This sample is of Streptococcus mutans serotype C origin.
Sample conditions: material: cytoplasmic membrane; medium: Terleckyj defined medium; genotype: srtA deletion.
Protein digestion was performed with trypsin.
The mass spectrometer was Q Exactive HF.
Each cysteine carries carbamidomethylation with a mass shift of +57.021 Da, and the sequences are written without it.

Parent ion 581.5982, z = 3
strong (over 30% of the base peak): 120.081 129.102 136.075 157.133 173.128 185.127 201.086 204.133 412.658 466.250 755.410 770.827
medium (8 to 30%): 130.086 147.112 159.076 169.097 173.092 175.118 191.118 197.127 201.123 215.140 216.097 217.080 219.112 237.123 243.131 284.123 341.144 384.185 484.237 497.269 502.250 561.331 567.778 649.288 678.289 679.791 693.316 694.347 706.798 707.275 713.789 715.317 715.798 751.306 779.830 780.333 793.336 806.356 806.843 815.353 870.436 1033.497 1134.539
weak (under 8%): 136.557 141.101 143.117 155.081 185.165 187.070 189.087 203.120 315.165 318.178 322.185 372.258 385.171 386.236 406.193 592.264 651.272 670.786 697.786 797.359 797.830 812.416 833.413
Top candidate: LAEASAQDLITWSDGK plus a calcium ion in place of two protons (+37.947 Da), site not determined, probability 90%
From protein: Malolactic enzyme (IGS65_008360, A0AAX1K1Q5); Protein positions: 407-422; Protein's organism: Streptococcus mutans
Peak assignments: y1 at 147.112 | y2 at 204.133 | y4 at 406.193 | y5 at 592.264 | y6 at 693.316 | y12 2+ at 679.791 | y13 2+ at 715.317 | y14 2+ at 779.830 | y15 2+ at 815.353 | b2 at 185.127 | y1-H2O at 129.102 | y1-NH3 at 130.086 | y12-H2O 2+ at 670.786 | y13-NH3 2+ at 706.798 | y14-H2O 2+ at 770.827 | y15-H2O 2+ at 806.356 | y15-NH3 2+ at 806.843 | a2 at 157.133 | y14 2+ 13C at 780.333